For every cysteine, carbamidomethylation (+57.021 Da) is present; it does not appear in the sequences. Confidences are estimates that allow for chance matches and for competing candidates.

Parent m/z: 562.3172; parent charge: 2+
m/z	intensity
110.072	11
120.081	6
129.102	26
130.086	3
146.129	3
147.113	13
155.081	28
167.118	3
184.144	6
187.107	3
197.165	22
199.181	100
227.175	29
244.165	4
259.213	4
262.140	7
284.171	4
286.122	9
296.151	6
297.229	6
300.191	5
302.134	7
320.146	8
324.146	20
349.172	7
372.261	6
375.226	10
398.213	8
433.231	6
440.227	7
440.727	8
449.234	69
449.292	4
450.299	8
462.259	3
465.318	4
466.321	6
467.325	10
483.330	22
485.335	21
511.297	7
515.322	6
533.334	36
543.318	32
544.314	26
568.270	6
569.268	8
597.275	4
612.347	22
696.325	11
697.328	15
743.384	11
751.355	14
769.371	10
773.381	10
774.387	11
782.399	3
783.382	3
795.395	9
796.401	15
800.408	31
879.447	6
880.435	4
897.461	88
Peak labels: y1 +K (147.113), y2 +H (284.171), y3 +N (398.213), y4 +L (511.297), y5 +T (612.347), y6 +M (743.384), y7 +G (800.408), y8 +P (897.461), y8^2 (449.234), b2 +II (227.175), y1-H2O (129.102), y1-NH3 (130.086), y7-H2O (782.399), y7-NH3 (783.382), y8-H2O (879.447), y8-NH3 (880.435), y8-H2O^2 (440.227), y8-NH3^2 (440.727), a2 (199.181), int. PG (155.081), int. PGM (286.122), H immonium (110.072)
Rank 1: IIPGMTLNHK
Confidence: 99%
PTMs: none; Calculated mass: 1122.6219 Da; Error: -1.9 ppm; Explained intensity: 53%; Protein match: Tubby-related protein 3 (TULP3, O75386); Residues: 324-333; Taxon: Homo sapiens

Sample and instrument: Sampled organism(s): Homo sapiens. Fragmentation type: HCD.